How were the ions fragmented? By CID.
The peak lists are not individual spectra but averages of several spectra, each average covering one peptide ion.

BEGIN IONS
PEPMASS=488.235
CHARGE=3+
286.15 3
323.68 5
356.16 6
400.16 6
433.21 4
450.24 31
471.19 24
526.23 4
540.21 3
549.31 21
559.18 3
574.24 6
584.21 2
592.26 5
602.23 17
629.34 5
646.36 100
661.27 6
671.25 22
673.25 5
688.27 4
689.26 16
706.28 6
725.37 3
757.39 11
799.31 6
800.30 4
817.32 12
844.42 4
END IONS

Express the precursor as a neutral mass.
It comes to 1461.683 Da, via (m/z − 1.00728) × 3.

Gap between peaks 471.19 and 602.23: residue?
The separation is 131.04, consistent with methionine (M) at residue mass 131.04.

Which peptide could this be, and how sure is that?
AHFDMSQPVFQR - 0.99

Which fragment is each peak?
y2-17 286.15; y5^2 323.68; b3 356.16; b7-18^2 400.16; y3-17 433.21; y3 450.24; b4 471.19; y4 549.31; a5 574.24; b5-18 584.21; b5 602.23; y5-17 629.34; y5 646.36; a6 661.27; b6-18 671.25; b6 689.26; y6-17 757.39; b7-18 799.31; b7-17 800.30; b7 817.32; y7-17 844.42

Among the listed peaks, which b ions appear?
b3, b4, b5, b6 and b7.